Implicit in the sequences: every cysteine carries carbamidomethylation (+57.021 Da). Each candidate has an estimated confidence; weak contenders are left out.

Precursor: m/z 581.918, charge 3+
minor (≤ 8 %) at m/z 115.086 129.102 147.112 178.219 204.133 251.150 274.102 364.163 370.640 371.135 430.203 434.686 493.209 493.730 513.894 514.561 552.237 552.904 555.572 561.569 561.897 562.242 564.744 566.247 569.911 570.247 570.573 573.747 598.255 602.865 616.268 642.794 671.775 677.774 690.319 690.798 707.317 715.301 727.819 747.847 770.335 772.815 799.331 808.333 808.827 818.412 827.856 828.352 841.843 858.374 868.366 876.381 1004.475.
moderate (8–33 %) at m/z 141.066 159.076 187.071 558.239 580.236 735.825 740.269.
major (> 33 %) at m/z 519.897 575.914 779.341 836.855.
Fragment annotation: {"y1-H2O": 129.102, "y1": 147.112, "a2": 159.076, "b2": 187.071, "y2": 204.133, "b3": 274.102, "y3": 364.163, "y6²⁺": 370.640, "internal-SGER": 430.203, "y7²⁺": 434.686, "y4": 493.209, "b9-H2O²⁺": 493.730, "y13³⁺": 519.897, "y14³⁺": 558.239, "y9²⁺": 564.744, "b10-H2O²⁺": 573.747, "precursor-H2O³⁺": 575.914, "y5": 580.236, "b6-H2O": 598.255, "b6": 616.268, "y10²⁺": 642.794, "b12²⁺": 690.798, "y11²⁺": 707.317, "y12²⁺": 735.825, "y6": 740.269, "y13-H2O²⁺": 770.335, "y13²⁺": 779.341, "b14²⁺": 799.331, "y14-H2O²⁺": 827.856, "y14-NH3²⁺": 828.352, "y14²⁺": 836.855, "b8-H2O": 858.374, "y7": 868.366, "b8": 876.381, "b9": 1004.475}
Possible peptides:
  ADSGERPYKCSECGK, 0.99
Modifications: only the fixed ones
Calculated mass: 1742.7352 Da
Share of listed intensity explained: 84%
Cleavages seen: 13 of 14
Measured neutral mass: 1742.732 Da
Order taken from the database: P7-Y8

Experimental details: Sample conditions: run type: standard. The peptide ions were fragmented by HCD. Origin: chemical peptide synthesis.